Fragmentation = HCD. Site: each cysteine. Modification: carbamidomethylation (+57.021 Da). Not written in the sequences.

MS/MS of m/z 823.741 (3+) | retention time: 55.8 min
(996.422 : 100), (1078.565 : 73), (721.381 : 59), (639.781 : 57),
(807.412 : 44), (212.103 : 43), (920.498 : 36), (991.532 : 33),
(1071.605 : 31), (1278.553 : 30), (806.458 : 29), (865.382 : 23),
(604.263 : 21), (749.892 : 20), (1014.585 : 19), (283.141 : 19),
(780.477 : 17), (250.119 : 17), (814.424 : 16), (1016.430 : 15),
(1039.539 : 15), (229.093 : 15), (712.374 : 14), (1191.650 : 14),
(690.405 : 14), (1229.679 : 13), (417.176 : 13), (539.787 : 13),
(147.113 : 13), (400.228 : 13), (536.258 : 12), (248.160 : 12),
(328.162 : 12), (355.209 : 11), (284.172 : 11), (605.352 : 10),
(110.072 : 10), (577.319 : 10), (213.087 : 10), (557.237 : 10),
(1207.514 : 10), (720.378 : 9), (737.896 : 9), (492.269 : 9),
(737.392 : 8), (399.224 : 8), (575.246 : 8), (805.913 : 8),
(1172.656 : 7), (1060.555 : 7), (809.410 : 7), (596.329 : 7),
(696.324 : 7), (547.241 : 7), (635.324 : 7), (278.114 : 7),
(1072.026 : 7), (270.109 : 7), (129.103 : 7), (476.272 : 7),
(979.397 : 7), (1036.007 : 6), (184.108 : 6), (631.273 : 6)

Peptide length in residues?
Number of residues: 23.

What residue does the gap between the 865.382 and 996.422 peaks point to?
It works out to 131.040, which fits methionine (M) (residue mass 131.040).

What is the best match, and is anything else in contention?
[Carbamyl]-NAVAHVDDMPNALSALSDLHAHK - 0.99

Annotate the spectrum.
996.422 -> b9, 1078.565 -> y10, 639.781 -> b12²⁺, 807.412 -> y7, 212.103 -> internal PN, 920.498 -> y8, 991.532 -> y9, 1278.553 -> b12, 865.382 -> b8, 604.263 -> b11²⁺, 283.141 -> internal PNA, 229.093 -> b2, 1191.650 -> y11, 539.787 -> y10²⁺, 147.113 -> y1, 536.258 -> b5, 328.162 -> b3, 355.209 -> y3, 284.172 -> y2, 605.352 -> y5, 110.072 -> imm(H), 1207.514 -> b11, 720.378 -> y6, 737.896 -> y14²⁺ M+1, 492.269 -> y4, 737.392 -> y14²⁺, 1060.555 -> y10-H2O, 596.329 -> y11²⁺, 696.324 -> b13²⁺, 547.241 -> b10²⁺, 635.324 -> b6, 129.103 -> y1-H2O, 979.397 -> b9-NH3, 1036.007 -> y19²⁺, 184.108 -> internal PN-CO, 631.273 -> b12-NH3²⁺

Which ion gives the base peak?
The ion b9 accounts for m/z 996.422: the first 9 residues (NAVAHVDDM), charge 1+.

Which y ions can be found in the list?
y1, y2, y3, y4, y5, y6, y7, y8, y9, y10, y11, y14 and y19.

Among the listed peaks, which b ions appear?
b2, b3, b5, b6, b8, b9, b10, b11, b12 and b13.